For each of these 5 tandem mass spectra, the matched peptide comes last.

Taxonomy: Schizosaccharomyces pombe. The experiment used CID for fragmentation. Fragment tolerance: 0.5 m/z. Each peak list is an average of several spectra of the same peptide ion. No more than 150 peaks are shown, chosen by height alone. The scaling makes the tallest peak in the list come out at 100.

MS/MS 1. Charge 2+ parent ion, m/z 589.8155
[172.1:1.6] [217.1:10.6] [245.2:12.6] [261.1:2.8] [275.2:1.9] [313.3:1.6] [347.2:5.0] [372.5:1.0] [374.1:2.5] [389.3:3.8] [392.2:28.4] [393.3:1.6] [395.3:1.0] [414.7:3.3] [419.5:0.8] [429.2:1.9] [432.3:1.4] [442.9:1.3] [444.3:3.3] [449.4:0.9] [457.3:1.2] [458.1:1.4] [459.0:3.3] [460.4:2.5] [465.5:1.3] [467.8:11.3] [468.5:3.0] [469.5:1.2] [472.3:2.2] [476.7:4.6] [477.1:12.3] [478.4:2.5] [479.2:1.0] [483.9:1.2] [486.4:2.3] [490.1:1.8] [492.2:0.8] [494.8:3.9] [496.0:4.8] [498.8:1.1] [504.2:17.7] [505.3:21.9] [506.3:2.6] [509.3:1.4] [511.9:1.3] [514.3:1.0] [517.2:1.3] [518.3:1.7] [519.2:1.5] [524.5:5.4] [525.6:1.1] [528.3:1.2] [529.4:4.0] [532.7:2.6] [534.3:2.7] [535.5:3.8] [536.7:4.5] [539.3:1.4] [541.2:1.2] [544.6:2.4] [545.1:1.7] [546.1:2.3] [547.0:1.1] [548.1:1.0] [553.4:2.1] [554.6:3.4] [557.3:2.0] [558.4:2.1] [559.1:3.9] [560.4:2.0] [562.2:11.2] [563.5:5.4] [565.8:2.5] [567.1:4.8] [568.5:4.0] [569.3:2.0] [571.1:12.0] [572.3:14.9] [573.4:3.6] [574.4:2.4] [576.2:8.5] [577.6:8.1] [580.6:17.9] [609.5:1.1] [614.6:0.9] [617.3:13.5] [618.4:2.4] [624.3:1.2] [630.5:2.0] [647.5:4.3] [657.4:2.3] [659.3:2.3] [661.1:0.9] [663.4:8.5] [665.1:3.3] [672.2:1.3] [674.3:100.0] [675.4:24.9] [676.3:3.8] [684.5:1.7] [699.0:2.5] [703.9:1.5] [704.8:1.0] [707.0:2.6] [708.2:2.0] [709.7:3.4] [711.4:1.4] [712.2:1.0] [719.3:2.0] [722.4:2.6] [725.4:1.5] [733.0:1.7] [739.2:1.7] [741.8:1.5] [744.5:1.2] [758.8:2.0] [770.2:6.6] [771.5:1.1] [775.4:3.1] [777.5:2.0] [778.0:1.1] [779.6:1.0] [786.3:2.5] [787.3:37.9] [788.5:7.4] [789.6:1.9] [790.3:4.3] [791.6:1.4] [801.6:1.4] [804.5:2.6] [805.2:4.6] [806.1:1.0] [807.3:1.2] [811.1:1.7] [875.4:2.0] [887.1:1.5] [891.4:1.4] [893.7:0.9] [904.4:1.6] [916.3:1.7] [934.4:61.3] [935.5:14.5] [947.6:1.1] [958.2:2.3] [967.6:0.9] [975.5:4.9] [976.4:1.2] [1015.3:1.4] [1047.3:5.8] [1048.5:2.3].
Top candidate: MLFLGLDNAGK
ID confidence: high, 99%
Assigned peaks:
- 217.1: a2
- 245.2: b2
- 374.1: b3-H2O
- 389.3: y4
- 392.2: b3
- 393.3: b3 iso1
- 467.8: y9^2
- 477.1: a4
- 504.2: y5
- 505.3: b4
- 506.3: b4 iso1
- 562.2: b5
- 580.6: prec-H2O^2
- 617.3: y6
- 618.4: y6 iso1
- 674.3: y7
- 787.3: y8
- 790.3: b7
- 934.4: y9
- 935.5: y9 iso1
- 975.5: b9
- 976.4: b9 iso1

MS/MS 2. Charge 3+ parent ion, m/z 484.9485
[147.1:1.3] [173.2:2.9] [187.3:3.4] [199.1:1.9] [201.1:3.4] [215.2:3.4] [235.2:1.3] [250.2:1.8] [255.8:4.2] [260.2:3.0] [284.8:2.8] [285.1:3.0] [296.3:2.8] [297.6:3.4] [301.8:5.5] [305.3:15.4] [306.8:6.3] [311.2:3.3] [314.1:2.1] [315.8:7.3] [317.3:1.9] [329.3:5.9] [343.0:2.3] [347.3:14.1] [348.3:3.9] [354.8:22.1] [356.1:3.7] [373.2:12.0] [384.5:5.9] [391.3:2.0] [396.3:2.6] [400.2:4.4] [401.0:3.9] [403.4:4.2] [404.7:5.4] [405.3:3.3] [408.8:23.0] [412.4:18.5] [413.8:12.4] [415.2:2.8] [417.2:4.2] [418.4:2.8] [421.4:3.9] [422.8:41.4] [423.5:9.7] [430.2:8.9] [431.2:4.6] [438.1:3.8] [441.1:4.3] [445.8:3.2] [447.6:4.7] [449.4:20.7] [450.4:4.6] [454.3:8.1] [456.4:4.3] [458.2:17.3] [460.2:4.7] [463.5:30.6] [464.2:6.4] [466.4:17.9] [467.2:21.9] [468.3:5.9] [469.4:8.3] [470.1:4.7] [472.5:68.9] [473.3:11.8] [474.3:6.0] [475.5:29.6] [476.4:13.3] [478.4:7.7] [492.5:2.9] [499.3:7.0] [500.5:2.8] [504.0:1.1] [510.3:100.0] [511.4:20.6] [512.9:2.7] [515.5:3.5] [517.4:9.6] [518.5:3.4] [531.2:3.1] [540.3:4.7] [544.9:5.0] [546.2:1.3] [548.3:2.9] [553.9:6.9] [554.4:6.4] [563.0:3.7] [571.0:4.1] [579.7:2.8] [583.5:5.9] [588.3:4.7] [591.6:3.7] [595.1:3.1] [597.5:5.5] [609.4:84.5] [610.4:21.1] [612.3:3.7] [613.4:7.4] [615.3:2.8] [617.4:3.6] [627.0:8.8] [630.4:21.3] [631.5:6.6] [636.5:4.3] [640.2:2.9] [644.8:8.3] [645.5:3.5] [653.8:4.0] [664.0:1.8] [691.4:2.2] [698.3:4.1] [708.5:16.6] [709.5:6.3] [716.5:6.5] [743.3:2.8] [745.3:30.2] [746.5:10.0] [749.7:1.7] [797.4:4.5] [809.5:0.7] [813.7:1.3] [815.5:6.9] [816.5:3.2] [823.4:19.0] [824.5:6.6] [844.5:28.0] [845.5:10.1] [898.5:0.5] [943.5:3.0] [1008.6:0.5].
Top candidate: KTVTSLDVVYSLK
ID confidence: high, 99%
Assigned peaks:
- 147.1: y1
- 260.2: y2
- 305.3: y5^2
- 311.2: b3-H2O
- 347.3: y3
- 354.8: y6^2
- 373.2: b7^2
- 412.4: y7^2
- 413.8: b8-H2O^2
- 422.8: b8^2
- 430.2: b4
- 463.5: b9-H2O^2
- 472.5: b9^2
- 499.3: b5-H2O
- 510.3: y4
- 511.4: y4 iso1
- 517.4: b5
- 518.5: b5 iso1
- 609.4: y5
- 610.4: y5 iso1
- 630.4: b6
- 631.5: b6 iso1
- 708.5: y6
- 709.5: y6 iso1
- 745.3: b7
- 823.4: y7
- 824.5: y7 iso1
- 844.5: b8
- 845.5: b8 iso1
- 943.5: b9

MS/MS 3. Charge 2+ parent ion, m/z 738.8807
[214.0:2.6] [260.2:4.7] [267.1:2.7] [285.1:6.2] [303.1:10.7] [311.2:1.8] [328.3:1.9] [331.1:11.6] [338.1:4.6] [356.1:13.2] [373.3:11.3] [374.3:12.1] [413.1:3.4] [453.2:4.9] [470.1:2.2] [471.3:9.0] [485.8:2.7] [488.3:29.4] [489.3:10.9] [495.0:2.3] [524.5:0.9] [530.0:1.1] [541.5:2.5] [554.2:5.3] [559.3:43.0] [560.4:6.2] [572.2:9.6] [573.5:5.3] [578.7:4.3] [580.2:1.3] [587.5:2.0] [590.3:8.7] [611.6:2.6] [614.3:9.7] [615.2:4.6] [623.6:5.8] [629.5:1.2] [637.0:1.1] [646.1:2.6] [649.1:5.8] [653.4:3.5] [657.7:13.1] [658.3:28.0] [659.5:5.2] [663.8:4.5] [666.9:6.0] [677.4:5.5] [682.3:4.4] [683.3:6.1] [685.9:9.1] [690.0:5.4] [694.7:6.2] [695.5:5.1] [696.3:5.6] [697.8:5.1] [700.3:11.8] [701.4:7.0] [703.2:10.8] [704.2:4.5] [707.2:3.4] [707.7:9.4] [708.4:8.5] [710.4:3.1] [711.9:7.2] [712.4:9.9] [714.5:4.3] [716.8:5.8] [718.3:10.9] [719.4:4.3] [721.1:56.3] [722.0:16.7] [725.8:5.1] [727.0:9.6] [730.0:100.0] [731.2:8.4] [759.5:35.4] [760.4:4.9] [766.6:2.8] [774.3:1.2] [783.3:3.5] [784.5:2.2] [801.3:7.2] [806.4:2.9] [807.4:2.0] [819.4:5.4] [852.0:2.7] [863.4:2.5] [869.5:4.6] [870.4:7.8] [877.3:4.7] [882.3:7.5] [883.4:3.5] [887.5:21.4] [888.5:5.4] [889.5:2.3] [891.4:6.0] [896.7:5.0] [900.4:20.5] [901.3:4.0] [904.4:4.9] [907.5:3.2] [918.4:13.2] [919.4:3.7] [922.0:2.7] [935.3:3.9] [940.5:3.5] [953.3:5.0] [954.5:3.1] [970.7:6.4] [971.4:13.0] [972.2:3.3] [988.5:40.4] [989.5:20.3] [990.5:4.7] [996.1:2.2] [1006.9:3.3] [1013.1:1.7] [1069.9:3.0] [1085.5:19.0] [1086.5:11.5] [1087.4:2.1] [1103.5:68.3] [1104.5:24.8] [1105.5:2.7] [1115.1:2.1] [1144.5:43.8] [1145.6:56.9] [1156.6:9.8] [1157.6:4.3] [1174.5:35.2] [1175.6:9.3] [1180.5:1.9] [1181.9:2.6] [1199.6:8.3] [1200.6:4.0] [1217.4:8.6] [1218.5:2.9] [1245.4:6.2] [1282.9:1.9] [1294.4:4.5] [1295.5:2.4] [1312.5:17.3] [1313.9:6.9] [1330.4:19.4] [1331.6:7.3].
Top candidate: SGSAADTQTVADLLK
ID confidence: high, 99%
Assigned peaks:
- 214.0: b3-H2O
- 260.2: y2
- 285.1: b4-H2O
- 303.1: b4
- 356.1: b5-H2O
- 373.3: y3
- 374.3: b5
- 471.3: b6-H2O or y4-NH3
- 488.3: y4
- 559.3: y5
- 560.4: y5 iso1
- 572.2: b7-H2O
- 590.3: b7
- 658.3: y6
- 700.3: b8-H2O
- 718.3: b8
- 719.4: b8 iso1
- 730.0: prec-H2O^2
- 759.5: y7
- 760.4: y7 iso1
- 801.3: b9-H2O
- 819.4: b9
- 869.5: y8-H2O
- 887.5: y8
- 888.5: y8 iso1
- 900.4: b10-H2O
- 918.4: b10
- 919.4: b10 iso1
- 971.4: b11-H2O
- 988.5: y9
- 1085.5: y10-H2O
- 1103.5: y10
- 1156.6: y11-H2O
- 1174.5: y11
- 1175.6: y11 iso1
- 1199.6: b13-H2O
- 1217.4: b13
- 1218.5: b13 iso1
- 1312.5: b14-H2O
- 1330.4: b14
- 1331.6: b14 iso1

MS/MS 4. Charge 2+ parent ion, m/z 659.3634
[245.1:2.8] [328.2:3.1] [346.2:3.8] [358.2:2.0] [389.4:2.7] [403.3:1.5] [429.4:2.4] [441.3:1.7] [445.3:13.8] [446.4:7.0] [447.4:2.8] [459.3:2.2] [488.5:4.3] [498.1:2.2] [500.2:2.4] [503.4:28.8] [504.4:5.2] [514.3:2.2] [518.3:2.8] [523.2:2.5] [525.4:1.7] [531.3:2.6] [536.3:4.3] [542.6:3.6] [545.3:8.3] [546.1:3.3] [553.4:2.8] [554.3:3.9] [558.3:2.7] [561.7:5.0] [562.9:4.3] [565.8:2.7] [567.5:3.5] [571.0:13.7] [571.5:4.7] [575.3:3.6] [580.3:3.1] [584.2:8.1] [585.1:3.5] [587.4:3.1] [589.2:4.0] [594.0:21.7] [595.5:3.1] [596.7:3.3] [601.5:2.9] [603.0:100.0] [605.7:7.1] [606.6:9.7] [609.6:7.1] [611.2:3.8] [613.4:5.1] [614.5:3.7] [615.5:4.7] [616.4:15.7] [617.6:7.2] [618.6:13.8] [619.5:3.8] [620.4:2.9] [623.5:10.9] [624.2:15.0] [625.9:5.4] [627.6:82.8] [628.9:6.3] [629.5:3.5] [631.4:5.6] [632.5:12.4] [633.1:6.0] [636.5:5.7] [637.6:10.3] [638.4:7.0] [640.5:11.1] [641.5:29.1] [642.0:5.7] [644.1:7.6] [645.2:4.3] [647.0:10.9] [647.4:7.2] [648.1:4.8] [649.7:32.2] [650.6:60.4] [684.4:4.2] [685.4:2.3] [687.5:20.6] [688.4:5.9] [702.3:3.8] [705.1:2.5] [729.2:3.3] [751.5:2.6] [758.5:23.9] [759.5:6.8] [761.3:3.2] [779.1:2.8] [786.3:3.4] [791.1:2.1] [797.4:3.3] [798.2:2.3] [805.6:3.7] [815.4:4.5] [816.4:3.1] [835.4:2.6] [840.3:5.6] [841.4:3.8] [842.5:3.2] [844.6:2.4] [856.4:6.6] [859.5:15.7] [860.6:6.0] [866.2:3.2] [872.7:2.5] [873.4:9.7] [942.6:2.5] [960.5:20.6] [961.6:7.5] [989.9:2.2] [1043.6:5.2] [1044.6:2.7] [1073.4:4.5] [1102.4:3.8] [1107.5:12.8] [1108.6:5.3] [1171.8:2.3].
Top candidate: IPM(+15.99)TTAALGGTLR
ID confidence: high, 99%
Assigned peaks:
- 358.2: b3
- 389.4: y3
- 441.3: b4-H2O
- 459.3: b4
- 503.4: y5
- 504.4: y5 iso1
- 545.3: y11-H2O^2
- 594.0: y12-H2O^2
- 603.0: y12^2
- 613.4: b6-H2O
- 616.4: y6
- 617.6: y6 iso1
- 631.4: b6
- 650.6: prec-H2O^2
- 684.4: b7-H2O
- 685.4: b7-H2O iso1
- 687.5: y7
- 688.4: y7 iso1
- 702.3: b7
- 758.5: y8
- 759.5: y8 iso1
- 797.4: b8-H2O
- 815.4: b8
- 859.5: y9
- 860.6: y9 iso1
- 942.6: y10-H2O
- 960.5: y10
- 961.6: y10 iso1
- 1107.5: y11
- 1108.6: y11 iso1

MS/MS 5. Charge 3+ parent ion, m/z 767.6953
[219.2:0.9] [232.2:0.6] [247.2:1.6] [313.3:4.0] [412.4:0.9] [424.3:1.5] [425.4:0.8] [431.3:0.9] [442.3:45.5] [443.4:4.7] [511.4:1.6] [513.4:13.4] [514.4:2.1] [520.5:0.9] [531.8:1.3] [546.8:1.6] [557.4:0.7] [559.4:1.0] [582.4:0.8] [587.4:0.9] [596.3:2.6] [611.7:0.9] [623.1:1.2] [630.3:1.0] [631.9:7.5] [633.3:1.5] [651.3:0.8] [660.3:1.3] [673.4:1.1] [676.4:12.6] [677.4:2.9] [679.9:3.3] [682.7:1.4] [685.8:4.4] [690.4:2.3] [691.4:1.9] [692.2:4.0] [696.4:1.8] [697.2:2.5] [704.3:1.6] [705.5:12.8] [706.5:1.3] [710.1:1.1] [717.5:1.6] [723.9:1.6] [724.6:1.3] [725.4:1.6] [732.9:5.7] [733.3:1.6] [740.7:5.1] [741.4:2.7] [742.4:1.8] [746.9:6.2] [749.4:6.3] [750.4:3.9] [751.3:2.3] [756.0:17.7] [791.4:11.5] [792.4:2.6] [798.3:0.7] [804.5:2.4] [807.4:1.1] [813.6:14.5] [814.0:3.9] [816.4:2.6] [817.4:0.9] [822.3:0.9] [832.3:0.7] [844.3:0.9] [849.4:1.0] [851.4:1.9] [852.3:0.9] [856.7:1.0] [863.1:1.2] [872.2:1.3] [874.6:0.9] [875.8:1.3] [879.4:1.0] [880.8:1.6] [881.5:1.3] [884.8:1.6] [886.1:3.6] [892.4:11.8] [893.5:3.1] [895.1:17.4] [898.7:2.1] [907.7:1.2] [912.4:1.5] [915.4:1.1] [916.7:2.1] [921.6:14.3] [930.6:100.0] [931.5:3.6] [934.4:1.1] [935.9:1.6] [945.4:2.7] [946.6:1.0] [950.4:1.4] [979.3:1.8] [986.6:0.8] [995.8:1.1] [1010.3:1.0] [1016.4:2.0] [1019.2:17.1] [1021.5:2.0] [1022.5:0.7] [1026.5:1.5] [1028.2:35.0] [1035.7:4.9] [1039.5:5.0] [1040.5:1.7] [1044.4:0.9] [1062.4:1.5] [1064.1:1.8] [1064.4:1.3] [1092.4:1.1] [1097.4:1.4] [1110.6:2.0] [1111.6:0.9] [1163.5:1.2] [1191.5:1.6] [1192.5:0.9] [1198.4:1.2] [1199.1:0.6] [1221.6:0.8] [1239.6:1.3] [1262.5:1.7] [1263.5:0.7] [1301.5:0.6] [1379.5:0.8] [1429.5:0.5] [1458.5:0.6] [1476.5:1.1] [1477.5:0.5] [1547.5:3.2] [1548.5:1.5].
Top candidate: M(+15.99)VPSKPM(+15.99)C(+57.02)VEAFTDYAPLGR
ID confidence: high, 99%
Assigned peaks:
- 442.3: y4
- 443.4: y4 iso1
- 513.4: y5
- 514.4: y5 iso1
- 596.3: b10^2
- 631.9: b11^2
- 676.4: y6
- 677.4: y6 iso1
- 685.8: y18^3
- 705.5: b12^2
- 746.9: b13-H2O^2
- 756.0: b13^2
- 791.4: y7
- 792.4: y7 iso1
- 804.5: b14-H2O^2
- 813.6: b14^2
- 892.4: y8
- 893.5: y8 iso1
- 895.1: b15^2
- 921.6: b16-H2O^2
- 930.6: b16^2
- 945.4: b8-H2O
- 946.6: b8-H2O iso1
- 1019.2: y18-H2O^2
- 1028.2: y18^2
- 1035.7: b18^2
- 1039.5: y9
- 1040.5: y9 iso1